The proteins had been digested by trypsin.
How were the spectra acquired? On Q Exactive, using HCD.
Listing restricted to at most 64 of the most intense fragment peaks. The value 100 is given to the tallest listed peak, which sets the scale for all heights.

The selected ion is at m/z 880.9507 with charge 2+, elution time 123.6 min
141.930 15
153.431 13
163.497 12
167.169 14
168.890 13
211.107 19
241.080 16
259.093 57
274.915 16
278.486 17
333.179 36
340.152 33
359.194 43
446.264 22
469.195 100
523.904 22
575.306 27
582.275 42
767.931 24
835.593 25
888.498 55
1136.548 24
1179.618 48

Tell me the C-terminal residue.
Lysine, symbol K.

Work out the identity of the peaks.
333.179  y3
446.264  y4
575.306  y5
888.498  y8
1179.618  y10
211.107  b2
340.152  b3
469.195  b4
582.275  b5
259.093  int. EE

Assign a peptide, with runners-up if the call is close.
1. [-17.0265]-QVEELYQSLLELGEK (confident, 99%)